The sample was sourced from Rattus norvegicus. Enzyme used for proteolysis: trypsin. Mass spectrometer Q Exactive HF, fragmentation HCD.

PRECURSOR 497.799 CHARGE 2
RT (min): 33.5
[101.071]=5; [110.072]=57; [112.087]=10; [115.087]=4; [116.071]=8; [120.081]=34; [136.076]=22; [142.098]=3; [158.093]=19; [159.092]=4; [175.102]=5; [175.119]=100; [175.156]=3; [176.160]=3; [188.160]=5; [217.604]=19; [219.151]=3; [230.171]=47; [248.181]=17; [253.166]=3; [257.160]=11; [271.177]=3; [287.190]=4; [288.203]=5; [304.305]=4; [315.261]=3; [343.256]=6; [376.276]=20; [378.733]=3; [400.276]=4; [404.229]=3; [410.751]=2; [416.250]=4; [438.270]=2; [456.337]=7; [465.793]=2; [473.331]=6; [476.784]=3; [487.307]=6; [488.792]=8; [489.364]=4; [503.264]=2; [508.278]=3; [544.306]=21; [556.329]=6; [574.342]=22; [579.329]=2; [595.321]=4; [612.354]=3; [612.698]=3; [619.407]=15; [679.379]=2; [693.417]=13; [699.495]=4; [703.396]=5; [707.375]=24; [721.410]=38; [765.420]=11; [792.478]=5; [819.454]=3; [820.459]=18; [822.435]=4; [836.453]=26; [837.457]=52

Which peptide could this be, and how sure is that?
[+229.1629]-GLSSFVR
Match probability: 98%

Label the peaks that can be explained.
y(1) 175.119, y(5) 595.321, b(1) 287.190, b(2) 400.276, b(3) 487.307, b(4) 574.342, b(5) 721.410, y(1)-NH3 158.093, y(2)-NH3 257.160, y(3)-NH3 404.229, b(4)-H2O 556.329, b(5)-H2O 703.396, a(5) 693.417, precursor-H2O 2+ 488.792, Imm-R-NH3 112.087, Imm-F 120.081, whole tag 230.171